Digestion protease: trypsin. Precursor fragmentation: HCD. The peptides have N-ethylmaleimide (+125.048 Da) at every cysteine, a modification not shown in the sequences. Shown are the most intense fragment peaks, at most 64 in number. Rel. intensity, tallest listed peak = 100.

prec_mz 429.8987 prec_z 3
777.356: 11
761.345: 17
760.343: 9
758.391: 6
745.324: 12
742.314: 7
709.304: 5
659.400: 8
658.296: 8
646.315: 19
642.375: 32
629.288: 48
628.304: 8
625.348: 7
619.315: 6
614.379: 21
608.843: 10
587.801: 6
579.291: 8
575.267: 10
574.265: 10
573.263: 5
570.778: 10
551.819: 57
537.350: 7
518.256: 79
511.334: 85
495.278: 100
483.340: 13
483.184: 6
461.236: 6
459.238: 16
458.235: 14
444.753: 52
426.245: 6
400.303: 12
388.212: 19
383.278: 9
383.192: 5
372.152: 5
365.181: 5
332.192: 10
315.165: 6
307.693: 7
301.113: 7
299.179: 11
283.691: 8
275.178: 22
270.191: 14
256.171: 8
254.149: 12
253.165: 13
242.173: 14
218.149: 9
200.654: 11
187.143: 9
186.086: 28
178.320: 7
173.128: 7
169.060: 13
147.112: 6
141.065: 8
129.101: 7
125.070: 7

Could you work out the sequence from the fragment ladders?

The precursor's neutral mass is 1286.674 Da, given m/z 429.8987 and charge 3+.

y series, reading in from the C-terminus, initial value water plus a proton (19.018):
y1 147.112: +128.094 = K
y2 218.149: +71.037 = A
y3 332.192: +114.043 = N
y4 461.236: +129.044 = E
y5 518.256: +57.020 = G
y6 646.315: +128.059 = Q
y7 777.356: +131.041 = M
From: last y ion; to: whole peptide (MH+); difference: 510.33 = residues not identified by this step

b ions read from the N-terminal end; the starting point is a proton (1.007):
b2 270.191: +269.184 = a gap, perhaps L/I + R
b3 383.278: +113.087 = L/I
b4 511.334: +128.056 = Q
b5 642.375: +131.041 = M

These singly charged ions give only part of the sequence: (269.184 Da)LQMQGENAK. Leu and Ile weigh the same, so both are written L.

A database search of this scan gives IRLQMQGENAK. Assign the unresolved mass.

269.184: IR, 269.185 by calculation
Total: 1286.677 Da calculated, 1286.674 Da from the precursor.

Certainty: very high
Peaks accounted for: y_1-18 (129.101); y_1 (147.112); y_2 (218.149); b_2-17 (253.165); b_4(2+) (256.171); b_2 (270.191); internal GEN (301.113); y_3-17 (315.165); y_3 (332.192); internal GENA (372.152); b_3 (383.278); y_4 (461.236); a_4 (483.340); b_4 (511.334); y_5 (518.256); y_10-17(2+) (579.291); y_10(2+) (587.801); a_5 (614.379); b_5-17 (625.348); y_6-18 (628.304); y_6-17 (629.288); b_5 (642.375); y_6 (646.315); y_7 (777.356)